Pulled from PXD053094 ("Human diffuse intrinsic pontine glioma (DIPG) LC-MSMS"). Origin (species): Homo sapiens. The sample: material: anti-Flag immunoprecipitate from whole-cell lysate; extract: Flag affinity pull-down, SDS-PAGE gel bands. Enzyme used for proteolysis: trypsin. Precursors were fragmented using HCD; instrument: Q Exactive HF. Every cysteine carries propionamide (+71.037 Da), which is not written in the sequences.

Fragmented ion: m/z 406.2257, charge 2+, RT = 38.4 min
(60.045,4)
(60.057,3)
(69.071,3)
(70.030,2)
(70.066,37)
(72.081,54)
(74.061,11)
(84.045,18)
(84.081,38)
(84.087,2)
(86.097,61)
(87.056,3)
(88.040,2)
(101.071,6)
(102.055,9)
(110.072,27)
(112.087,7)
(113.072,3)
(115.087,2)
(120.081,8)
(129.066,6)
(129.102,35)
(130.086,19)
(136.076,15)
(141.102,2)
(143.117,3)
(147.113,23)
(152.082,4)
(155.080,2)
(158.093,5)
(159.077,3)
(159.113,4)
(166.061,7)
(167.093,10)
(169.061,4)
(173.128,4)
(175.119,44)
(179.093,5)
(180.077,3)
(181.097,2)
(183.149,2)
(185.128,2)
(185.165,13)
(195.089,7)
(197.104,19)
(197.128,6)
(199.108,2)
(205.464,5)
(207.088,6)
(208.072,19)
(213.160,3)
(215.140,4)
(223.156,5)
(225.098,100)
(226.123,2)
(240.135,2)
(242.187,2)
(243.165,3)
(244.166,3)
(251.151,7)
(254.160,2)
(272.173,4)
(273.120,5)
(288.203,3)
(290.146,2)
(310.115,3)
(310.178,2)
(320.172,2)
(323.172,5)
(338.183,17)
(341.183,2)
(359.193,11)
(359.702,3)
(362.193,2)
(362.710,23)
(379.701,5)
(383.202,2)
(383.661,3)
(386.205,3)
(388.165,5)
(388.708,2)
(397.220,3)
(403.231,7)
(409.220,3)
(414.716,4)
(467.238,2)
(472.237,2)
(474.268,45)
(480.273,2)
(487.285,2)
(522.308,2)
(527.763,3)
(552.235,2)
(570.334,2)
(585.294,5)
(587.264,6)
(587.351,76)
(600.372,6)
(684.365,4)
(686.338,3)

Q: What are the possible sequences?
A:
1. SHLALDR: 99%

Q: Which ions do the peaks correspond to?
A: 60.045: a1+; 86.097: Imm-L/I; 88.040: Imm-D; 110.072: Imm-H; 112.087: Imm-R-NH3; 158.093: y1-NH3+; 175.119: y1+; 185.128: internal LA; 197.104: a2+; 207.088: b2-H2O+; 223.156: internal HL-CO; 225.098: b2+; 251.151: internal HL; 273.120: y2-NH3+; 290.146: y2+; 320.172: b3-H2O+; 338.183: b3+; 362.710: y6++; 386.205: y3-NH3+; 397.220: precursor-H2O++; 403.231: y3+; 409.220: b4+; 474.268: y4+; 522.308: b5+; 587.351: y5+

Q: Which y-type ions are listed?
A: y1, y2, y3, y4, y5 and y6.

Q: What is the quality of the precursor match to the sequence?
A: Referenced to the computed m/z of 406.2247, the error is +2.5 ppm.